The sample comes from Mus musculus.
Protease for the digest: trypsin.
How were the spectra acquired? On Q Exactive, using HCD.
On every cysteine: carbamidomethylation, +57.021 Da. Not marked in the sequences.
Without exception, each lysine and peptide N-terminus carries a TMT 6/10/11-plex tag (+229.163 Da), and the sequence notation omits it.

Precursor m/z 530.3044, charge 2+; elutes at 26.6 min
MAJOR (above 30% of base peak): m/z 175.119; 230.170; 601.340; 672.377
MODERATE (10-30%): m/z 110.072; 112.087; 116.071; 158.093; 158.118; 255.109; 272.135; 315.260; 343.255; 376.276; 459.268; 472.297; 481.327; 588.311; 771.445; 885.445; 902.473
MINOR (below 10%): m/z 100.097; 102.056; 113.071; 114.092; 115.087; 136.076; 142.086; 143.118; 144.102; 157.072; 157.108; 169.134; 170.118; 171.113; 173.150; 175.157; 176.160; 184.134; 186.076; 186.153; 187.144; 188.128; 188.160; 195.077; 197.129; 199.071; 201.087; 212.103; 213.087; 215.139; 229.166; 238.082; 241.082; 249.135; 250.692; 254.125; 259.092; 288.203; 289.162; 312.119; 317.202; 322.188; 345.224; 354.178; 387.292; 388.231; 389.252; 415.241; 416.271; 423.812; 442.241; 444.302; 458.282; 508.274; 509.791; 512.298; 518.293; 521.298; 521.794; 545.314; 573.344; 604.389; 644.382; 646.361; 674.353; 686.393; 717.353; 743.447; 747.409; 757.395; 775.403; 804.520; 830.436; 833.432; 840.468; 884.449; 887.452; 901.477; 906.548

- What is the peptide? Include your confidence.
  LEEAVNR (firm, 99%)

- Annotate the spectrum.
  {"175.119": "y1", "289.162": "y2", "388.231": "y3", "459.268": "y4", "588.311": "y5", "717.353": "y6", "343.255": "b1", "472.297": "b2", "601.340": "b3", "672.377": "b4", "771.445": "b5", "157.108": "y1-18", "158.093": "y1-17", "272.135": "y2-17", "442.241": "y4-17", "315.260": "a1", "444.302": "a2", "573.344": "a3", "644.382": "a4", "743.447": "a5", "521.298": "prec-18^2", "521.794": "prec-17^2", "143.118": "internal AV-28", "171.113": "internal AV", "201.087": "internal EA", "241.082": "internal EE-18", "259.092": "internal EE", "102.056": "imm. E", "112.087": "imm. R-17", "230.170": "whole tag"}

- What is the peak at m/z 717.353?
  The ion at m/z 717.353 is y6, corresponding to the last 6 residues (EEAVNR), charge 1+.

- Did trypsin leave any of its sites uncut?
  None.

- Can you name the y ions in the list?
  y1, y2, y3, y4, y5 and y6.

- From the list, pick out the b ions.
  b1, b2, b3, b4 and b5.